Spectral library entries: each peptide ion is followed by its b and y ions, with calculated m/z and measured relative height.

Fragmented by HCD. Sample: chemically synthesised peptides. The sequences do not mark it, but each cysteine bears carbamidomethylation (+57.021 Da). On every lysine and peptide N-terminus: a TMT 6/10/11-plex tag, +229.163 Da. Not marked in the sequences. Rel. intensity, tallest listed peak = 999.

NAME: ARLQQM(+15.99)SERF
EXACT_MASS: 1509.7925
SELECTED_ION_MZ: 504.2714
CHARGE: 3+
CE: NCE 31
mz,rel_int,ion
166.086,384,y1
229.158,307,b2 2+
285.700,77,b3 2+
322.187,615,y2
349.729,154,b4 2+
413.758,230,b5 2+
451.230,461,y3
487.276,307,b6 2+
530.792,230,b7 2+
538.262,999,y4
570.393,307,b3
595.313,768,b8 2+
685.297,230,y5
813.356,154,y6

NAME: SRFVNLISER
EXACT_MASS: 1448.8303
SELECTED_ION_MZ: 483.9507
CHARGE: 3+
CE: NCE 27
mz,rel_int,ion
175.119,979,y1
237.155,150,b2 2+
252.642,30,y4 2+
304.162,30,y2
310.690,50,b3 2+
360.224,50,b4 2+
391.194,360,y3
417.245,190,b5 2+
473.787,330,b6 2+
504.278,390,y4
530.329,450,b7 2+
567.325,30,y9 2+
573.845,340,b8 2+
617.362,120,y5
638.367,999,b9 2+
731.405,120,y6
830.473,20,y7
977.541,20,y8

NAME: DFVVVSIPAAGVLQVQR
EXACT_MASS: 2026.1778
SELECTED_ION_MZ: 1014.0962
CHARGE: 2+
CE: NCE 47
mz,rel_int,ion
175.119,190,y1
303.178,50,y2
345.197,999,b1
402.246,30,y3
492.266,569,b2
530.305,20,y4
591.334,350,b3
643.389,10,y5
690.402,170,b4
789.471,50,b5
876.503,30,b6
1038.605,40,y10
1238.722,10,y12

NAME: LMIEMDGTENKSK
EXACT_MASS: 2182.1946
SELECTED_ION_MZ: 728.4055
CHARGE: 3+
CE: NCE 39
mz,rel_int,ion
343.254,999,b1
376.276,549,y1
410.786,110,y3 2+
463.308,350,y2
467.808,280,y4 2+
474.295,849,b2
532.329,90,y5 2+
582.853,60,y6 2+
587.379,340,b3
611.364,889,y7 2+
716.421,340,b4
734.398,150,y9 2+
798.919,170,y10 2+
820.566,30,y3
847.462,120,b5
855.461,110,y11 2+
860.954,50,b11 2+
920.981,130,y12 2+
934.609,60,y4
962.489,280,b6
1019.510,50,b7
1120.558,30,b8
1221.720,40,y7
1249.601,30,b9
1336.747,20,y8
1596.830,20,y10

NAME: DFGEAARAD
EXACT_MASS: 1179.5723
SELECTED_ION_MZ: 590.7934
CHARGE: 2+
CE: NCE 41
mz,rel_int,ion
134.045,133,y1
205.082,163,y2
345.164,82,y7 2+
345.197,662,b1
361.183,71,y3
432.220,71,y4
488.756,122,b7 2+
492.266,184,b2
503.257,387,y5
549.287,408,b3
632.300,143,y6
678.330,999,b4
689.321,143,y7
749.367,550,b5
820.404,347,b6
836.390,500,y8

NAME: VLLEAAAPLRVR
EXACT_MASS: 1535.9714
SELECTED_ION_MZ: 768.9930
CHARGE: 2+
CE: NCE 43
mz,rel_int,ion
175.119,348,y1
274.187,87,y2
329.239,999,b1
442.323,673,b2
555.407,261,b3
632.403,87,b10 2+
640.425,65,y5
684.449,326,b4
711.462,43,y6
755.486,217,b5
782.500,43,y7
826.524,239,b6
853.537,109,y8
897.561,174,b7
982.579,65,y9
1095.663,65,y10
1208.747,65,y11

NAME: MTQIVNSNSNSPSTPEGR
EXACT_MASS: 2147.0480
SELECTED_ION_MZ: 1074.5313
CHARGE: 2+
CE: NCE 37
mz,rel_int,ion
175.119,150,y1
232.140,460,y2
361.211,569,b1
458.236,450,y4
462.258,390,b2
559.283,110,y5
590.317,999,b3
646.315,50,y6
703.401,699,b4
743.368,350,y7
802.469,420,b5
830.400,160,y8
916.512,200,b6
944.443,80,y9
1003.544,80,b7
1031.475,90,y10
1117.587,50,b8
1145.518,80,y11
1204.619,40,b9
1232.550,110,y12
1318.662,60,b10
1346.593,170,y13
1405.694,40,b11
1445.661,150,y14
1558.746,70,y15
1686.804,30,y16
1787.852,30,y17